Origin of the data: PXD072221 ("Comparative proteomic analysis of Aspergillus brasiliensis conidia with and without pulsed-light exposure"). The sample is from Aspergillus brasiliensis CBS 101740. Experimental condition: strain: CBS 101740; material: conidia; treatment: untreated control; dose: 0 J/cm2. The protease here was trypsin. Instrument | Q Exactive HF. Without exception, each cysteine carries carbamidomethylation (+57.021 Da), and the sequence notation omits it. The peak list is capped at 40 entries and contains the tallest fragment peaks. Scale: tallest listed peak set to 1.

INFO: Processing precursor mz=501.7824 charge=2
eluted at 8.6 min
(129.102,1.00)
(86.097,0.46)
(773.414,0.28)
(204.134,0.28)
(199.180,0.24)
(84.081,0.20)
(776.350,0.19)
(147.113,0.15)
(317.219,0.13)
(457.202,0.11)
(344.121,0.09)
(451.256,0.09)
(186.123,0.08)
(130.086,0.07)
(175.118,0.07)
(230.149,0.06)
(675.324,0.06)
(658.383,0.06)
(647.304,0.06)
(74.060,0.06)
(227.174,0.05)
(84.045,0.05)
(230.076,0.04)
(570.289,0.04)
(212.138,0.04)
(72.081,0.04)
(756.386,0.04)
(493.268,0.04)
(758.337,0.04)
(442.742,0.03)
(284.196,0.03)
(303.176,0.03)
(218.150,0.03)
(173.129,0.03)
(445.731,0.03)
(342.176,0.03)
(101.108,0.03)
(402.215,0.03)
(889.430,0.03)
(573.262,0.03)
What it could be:
#1 TKDNNLLGK (confidence 0.99)
PTMs: none
Calculated monoisotopic mass: 1001.5506 Da
Precursor mass error: -0.3 ppm
Intensity explained: 84%
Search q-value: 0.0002
Residues the ladder does not order: none
Peak identities: a1 at 74.060, imm. K-NH3 at 84.081, imm. L/I at 86.097, imm. K at 101.108, y1-H2O at 129.102, y1-NH3 at 130.086, y1 at 147.113, y2-H2O at 186.123, int. LL-CO at 199.180, y2 at 204.134, b2-H2O at 212.138, int. LL at 227.174, int. DN at 230.076, b2 at 230.149, int. LLG at 284.196, y3 at 317.219, int. NNL at 342.176, int. DNN at 344.121, y8-NH3 2+ at 442.742, y8 2+ at 451.256, int. DNNL at 457.202, prec-NH3 2+ at 493.268, b5 at 573.262, y6 at 658.383, y7-NH3 at 756.386, y7 at 773.414